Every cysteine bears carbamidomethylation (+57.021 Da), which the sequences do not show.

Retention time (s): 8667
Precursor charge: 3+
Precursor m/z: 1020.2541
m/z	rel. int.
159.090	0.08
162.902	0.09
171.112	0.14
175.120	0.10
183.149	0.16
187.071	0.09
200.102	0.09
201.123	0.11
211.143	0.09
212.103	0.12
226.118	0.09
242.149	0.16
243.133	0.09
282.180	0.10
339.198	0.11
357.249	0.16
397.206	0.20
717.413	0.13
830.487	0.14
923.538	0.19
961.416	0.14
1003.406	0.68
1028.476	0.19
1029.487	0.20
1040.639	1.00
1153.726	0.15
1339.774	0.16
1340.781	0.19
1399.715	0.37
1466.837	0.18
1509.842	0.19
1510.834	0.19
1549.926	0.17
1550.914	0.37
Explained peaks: b2 171.112; b3 242.149; int PLA 282.180; y3 357.249; int PLAD 397.206; y7 717.413; y8 830.487; b10 923.538; y10 1040.639; y11 1153.726; y13 1339.774; y13 isotope 1340.781; b16 1509.842; b16 isotope 1510.834; y15 1549.926
Proposed peptides:
1. VAAAQAAALRPFLAGTPLADLPLLSSVSPLK	0.90
Modifications: none
Calculated mass: 3057.7590 Da
Matched intensity: 49%
Bond coverage: 10 of 30
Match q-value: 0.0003
Source protein: 2`,3`-cyclic-nucleotide 2`-phosphodiesterase, putative (SPO3542, Q5LMM1)
Precursor neutral mass: 3057.740 Da
Order not fixed by the main ion series: V1-A2, A4-R10, P11-T16, P17-L18, A19-D20, P22-L23, S25-S28, P29-K31

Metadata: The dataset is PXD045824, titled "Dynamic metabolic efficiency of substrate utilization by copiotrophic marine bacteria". The study's record names Alteromonas macleodii and Ruegeria pomeroyi DSS-3. Recorded for this sample: strain: DSS-3; material: cells; medium: acetate. The proteins had been digested by trypsin. Instrument used: Orbitrap Fusion.